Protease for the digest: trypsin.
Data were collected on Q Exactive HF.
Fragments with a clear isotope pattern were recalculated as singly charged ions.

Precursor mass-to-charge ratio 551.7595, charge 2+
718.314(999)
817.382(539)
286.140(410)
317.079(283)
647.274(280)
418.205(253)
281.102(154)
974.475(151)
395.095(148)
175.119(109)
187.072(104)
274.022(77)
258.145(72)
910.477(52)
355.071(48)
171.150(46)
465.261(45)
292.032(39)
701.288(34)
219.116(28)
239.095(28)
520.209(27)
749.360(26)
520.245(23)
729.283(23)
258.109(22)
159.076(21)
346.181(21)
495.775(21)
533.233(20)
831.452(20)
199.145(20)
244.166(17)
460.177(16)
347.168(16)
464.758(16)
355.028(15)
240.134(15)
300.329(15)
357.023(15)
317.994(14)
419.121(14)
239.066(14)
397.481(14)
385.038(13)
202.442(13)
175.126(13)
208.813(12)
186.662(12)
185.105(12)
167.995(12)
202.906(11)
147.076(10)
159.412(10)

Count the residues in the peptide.
Residues: 11.

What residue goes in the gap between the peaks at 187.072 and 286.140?
Peak-to-peak difference 99.068; matches valine (V), residue mass 99.068.

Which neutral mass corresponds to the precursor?
1101.504 Da, obtained as 2 × (m/z − 1.00728).

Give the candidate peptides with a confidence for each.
{"ADVVANDAGDR": 0.99}

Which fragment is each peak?
718.31 y7, 817.38 y8, 286.14 b3, 647.27 y6, 418.21 y4, 175.12 y1, 187.07 b2, 258.15 a3, 171.15 internal VV-CO, 701.29 y7-NH3, 159.08 a2, 533.23 y5, 199.15 internal VV, 347.17 y3

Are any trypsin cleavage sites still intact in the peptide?
Count: 0.

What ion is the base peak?
m/z 718.314 represents y7, namely the last 7 residues (ANDAGDR), charge 1+.

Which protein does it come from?
Heat shock 70 kDa protein 14 (Hspa14, Q99M31), residues 23 to 33.